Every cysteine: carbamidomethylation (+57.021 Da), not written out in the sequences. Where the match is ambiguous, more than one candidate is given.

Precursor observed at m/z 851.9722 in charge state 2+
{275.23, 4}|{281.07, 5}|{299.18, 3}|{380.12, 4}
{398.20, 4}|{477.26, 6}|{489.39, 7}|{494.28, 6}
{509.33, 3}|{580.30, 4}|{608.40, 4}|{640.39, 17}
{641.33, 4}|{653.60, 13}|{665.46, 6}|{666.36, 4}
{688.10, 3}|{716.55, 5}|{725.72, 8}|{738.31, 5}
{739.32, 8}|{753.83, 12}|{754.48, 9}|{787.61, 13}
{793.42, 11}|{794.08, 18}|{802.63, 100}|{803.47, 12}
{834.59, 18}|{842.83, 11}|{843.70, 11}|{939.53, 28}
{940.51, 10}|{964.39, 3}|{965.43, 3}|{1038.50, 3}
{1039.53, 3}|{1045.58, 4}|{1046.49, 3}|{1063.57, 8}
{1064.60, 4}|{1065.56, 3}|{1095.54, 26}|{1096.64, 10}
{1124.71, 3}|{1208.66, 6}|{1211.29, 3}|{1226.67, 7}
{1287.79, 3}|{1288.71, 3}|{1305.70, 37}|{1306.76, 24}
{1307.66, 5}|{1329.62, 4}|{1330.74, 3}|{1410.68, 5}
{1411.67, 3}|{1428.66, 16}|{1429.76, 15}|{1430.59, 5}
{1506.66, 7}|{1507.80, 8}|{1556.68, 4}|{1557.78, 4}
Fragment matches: 275.23 y2, 640.39 y5, 739.32 y6, 939.53 y8, 1038.50 y9, 1095.54 y10, 1305.70 y12, 653.60 y12++, 725.72 y14++, 1506.66 y15, 753.83 y15++, 802.63 y16++, 398.20 b5, 608.40 b7, 665.46 b8, 964.39 b11, 1063.57 b12, 1226.67 b13, 1428.66 b15, 1556.68 b16, 1287.79 y12-H2O, 1288.71 y12-NH3, 793.42 y16-H2O++, 380.12 b5-H2O, 1045.58 b12-H2O, 1410.68 b15-H2O, 580.30 a7, 842.83 prec-H2O++, 843.70 prec-NH3++, 641.33 y5 M+1, 940.51 y8 M+1, 1046.49 b12-H2O M+1, 1064.60 b12 M+1, 1096.64 y10 M+1, 1306.76 y12 M+1, 1429.76 b15 M+1, 1507.80 y15 M+1, 1557.78 b16 M+1
Possible peptides: {"VPGGSPLGVSLVYSDKK": "99%"}
Mods: none
Explained intensity: 74%
Bond coverage: 12 of 16
Source protein: Protein capicua homolog (CIC, Q96RK0)
Position in protein: 1626-1642
Neutral mass: 1701.930 Da

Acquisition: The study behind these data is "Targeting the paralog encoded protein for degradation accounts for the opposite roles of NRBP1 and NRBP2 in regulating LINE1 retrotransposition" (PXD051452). Sample source (organism): Homo sapiens. The sample: strain: MCF-7; material: cells; extract: immunoprecipitate, in-gel trypsin digest. The digest was prepared with trypsin. The fragment scans are low resolution (about ±0.5 m/z).